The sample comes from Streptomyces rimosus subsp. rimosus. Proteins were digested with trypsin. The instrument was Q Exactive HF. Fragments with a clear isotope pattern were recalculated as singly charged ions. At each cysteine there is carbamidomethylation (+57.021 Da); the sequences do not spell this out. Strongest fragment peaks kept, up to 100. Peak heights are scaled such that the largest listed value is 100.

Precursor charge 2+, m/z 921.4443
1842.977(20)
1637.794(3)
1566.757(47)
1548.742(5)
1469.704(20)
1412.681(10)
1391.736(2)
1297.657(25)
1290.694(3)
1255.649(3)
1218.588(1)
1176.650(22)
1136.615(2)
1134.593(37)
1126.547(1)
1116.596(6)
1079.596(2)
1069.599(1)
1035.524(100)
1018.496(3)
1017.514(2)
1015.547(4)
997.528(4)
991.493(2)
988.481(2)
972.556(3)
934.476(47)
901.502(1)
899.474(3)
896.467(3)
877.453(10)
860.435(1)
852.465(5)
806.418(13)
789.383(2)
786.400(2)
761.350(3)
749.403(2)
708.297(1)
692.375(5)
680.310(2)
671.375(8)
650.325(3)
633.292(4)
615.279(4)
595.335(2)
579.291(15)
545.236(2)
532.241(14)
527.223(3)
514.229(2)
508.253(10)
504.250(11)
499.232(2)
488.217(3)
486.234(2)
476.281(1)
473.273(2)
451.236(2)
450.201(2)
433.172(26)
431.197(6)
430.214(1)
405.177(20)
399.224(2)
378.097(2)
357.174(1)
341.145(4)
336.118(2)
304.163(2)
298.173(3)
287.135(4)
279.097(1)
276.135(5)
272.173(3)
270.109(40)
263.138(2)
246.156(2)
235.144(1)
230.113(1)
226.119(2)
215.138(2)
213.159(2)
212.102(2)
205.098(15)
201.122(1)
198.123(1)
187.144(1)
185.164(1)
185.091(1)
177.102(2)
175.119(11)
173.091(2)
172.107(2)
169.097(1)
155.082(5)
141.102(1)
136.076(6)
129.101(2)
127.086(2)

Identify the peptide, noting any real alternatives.
FGAPGDYVTGANIAGFER (99%)

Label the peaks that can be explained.
- y10, 1035.52
- y15, 1566.76
- y9, 934.48
- internal-PGD, 270.11
- y11, 1134.59
- internal-PGDY, 433.17
- y12, 1297.66
- y14, 1469.70
- internal-AGFE, 405.18
- y5, 579.29
- b2, 205.10
- internal-PGDYV, 532.24
- y7, 806.42
- y1, 175.12
- y4, 508.25
- y13, 1412.68
- y8, 877.45
- imm. Y, 136.08
- y15-H2O, 1548.74
- b3, 276.14
- y6, 692.38
- internal-PG, 155.08
- y2-NH3, 287.14
- internal-PGDYVT, 633.29
- internal-APGD, 341.15
- b6-H2O, 527.22
- y16, 1637.79
- y10-NH3, 1018.50
- y2, 304.16
- internal-GAP, 226.12
- y10-H2O, 1017.51
- b6, 545.24
- y7-NH3, 789.38
- a7, 680.31
- a2, 177.10
- internal-TGA-H2O, 212.10
- internal-GDY, 336.12
- internal-YV, 263.14
- internal-PG-CO, 127.09
- internal-DY, 279.10
- y8-NH3, 860.44
- internal-VT, 201.12
- internal-TGA, 230.11
- b7, 708.30
- internal-AP-CO, 141.10
- internal-AP, 169.10
- internal-YV-CO, 235.14
- b5, 430.21

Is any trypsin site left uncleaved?
None present.